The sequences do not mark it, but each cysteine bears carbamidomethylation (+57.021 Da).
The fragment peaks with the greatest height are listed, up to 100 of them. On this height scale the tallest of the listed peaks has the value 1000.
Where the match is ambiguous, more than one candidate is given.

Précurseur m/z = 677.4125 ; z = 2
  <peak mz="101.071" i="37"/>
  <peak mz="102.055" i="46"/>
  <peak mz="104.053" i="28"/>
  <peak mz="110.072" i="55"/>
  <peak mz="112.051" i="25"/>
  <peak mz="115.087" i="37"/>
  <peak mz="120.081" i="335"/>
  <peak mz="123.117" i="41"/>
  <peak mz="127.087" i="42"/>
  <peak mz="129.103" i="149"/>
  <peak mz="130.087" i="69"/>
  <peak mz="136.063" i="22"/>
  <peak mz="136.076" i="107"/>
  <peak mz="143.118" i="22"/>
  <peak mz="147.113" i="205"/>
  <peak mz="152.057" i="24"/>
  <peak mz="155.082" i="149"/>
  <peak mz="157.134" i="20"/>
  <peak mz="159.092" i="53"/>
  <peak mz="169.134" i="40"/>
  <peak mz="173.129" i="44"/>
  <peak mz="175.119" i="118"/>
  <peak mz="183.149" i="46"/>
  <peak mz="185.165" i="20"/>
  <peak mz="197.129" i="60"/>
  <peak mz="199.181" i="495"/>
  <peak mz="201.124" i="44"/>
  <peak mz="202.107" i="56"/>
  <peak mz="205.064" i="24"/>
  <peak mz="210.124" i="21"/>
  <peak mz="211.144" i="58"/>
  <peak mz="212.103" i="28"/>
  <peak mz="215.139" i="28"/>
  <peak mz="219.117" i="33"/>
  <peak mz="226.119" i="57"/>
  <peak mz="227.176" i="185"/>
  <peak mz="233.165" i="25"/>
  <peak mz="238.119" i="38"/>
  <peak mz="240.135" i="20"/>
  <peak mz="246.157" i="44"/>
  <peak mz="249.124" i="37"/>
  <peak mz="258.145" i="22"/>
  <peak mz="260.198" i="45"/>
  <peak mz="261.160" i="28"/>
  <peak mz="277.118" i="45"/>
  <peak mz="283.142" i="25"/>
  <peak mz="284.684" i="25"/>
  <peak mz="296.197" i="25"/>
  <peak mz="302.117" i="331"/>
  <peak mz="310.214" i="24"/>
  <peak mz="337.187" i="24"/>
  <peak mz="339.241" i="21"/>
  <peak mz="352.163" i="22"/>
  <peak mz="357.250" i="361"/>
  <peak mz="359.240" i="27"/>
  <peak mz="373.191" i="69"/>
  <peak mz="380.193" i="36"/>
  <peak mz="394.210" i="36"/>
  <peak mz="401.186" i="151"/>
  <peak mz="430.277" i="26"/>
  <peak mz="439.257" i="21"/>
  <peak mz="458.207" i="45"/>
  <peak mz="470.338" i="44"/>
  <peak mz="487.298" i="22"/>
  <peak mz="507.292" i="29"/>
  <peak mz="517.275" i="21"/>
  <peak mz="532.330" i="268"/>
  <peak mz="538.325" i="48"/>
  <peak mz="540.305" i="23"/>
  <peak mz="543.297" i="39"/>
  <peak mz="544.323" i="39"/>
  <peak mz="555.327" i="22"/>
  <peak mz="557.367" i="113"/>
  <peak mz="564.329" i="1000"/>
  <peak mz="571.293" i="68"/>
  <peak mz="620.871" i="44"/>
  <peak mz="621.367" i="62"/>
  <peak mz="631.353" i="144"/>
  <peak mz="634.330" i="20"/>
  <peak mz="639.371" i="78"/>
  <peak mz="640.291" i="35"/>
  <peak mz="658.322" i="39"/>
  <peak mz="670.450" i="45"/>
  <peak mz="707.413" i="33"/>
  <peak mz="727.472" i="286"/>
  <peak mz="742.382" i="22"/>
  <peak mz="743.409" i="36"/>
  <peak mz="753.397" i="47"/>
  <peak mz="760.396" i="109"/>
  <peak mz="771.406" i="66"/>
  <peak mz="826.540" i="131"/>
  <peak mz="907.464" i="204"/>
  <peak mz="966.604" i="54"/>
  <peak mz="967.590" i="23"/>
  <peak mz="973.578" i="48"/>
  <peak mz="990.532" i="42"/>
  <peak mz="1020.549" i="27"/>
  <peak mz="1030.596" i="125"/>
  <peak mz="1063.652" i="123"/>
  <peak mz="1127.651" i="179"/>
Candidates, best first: {"ILPGM(+15.99)VGISLPLK": 0.99}
Mods: oxidation on M5 | Chemical formula: C63H112N14O16S | Calculated mass: 1352.8101 Da | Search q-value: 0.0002 | Source protein: Uncharacterized protein (Esi_0198_0026, D8LHQ3) | Species: Ectocarpus siliculosus | Precursor neutral mass: 1352.810 Da | Order not shown by the fragments: none
Peak labels: 104.053 is immonium M | 127.087 is int. PG-28 | 129.103 is y1-18 | 130.087 is y1-17 | 147.113 is y1 | 155.082 is int. PG | 173.129 is int. IS-28 | 183.149 is int. LP-28 | 199.181 is a2 | 201.124 is int. IS | 205.064 is int. GM(+15.99) | 211.144 is int. LP | 227.176 is b2 | 240.135 is int. GIS-18 | 258.145 is int. GIS | 260.198 is y2 | 302.117 is int. PGM(+15.99) | 339.241 is y3-18 | 357.250 is y3 | 401.186 is int. PGM(+15.99)V | 458.207 is int. PGM(+15.99)VG | 470.338 is y4 | 507.292 is y10-17^2 | 532.330 is y11-64^2 | 555.327 is y11-18^2 | 557.367 is y5 | 564.329 is y11^2 | 571.293 is int. PGM(+15.99)VGI | 620.871 is y12^2 | 621.367 is y12^2 iso1 | 670.450 is y6 | 727.472 is y7 | 826.540 is y8 | 966.604 is y10-64 | 973.578 is y9 | 1030.596 is y10 | 1063.652 is y11-64 | 1127.651 is y11
Probable second peptide in the scan: VPVLETPQGSIFESNAIAR, 3+, precursor 676.70. Ions: 175.119 is y1 | 197.129 is b2 | 246.157 is y2 | 296.197 is b3 | 359.240 is y3 | 430.277 is y4 | 538.325 is b5 | 544.323 is y5 | 631.353 is y6 | 639.371 is b6 | 760.396 is y7 | 907.464 is y8 | 1020.549 is y9

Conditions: The sample under study is from Ectocarpus siliculosus. The sample was digested using trypsin. Measured on Q Exactive HF-X (HCD).